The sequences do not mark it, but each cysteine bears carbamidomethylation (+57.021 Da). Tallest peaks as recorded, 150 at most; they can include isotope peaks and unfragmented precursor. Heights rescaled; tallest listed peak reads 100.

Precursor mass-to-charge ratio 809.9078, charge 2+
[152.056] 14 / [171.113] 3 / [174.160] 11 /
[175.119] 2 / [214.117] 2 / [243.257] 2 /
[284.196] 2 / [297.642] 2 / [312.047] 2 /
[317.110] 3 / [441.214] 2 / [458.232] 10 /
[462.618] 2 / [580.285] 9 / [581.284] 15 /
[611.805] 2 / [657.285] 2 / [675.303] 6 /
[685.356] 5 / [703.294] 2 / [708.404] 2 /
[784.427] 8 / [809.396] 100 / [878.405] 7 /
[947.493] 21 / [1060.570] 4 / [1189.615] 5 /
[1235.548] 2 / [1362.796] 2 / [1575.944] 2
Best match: DSNLEIYVVQPGER, probability 0.99
Molecular formula: C70H111N19O25
Precursor error: +0.7 ppm
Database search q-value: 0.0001
Source protein: Polynucleotide 5'-hydroxyl-kinase nol-9 (nol-9, Q9U3B6)
Location: 11-24
Taxon: Caenorhabditis elegans
Observed mass: 1617.801 Da
Fragment matches: 947.493 -> y8, 458.232 -> y4, 784.427 -> y7, 685.356 -> y6, 1189.615 -> y10, 1060.570 -> y9, 317.110 -> b3, 175.119 -> y1, 441.214 -> y4-17

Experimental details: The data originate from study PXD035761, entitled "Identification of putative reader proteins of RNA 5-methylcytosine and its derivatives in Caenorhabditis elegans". The biological source of the sample is Caenorhabditis elegans. Sample details: material: whole worm lysate, RNA bait pulldown; time: gravid adult; medium: NGM plates with E. coli HB101. The protein sample was treated with trypsin for digestion. Source instrument: Q Exactive. Note that fragments of known charge are reported as if singly charged.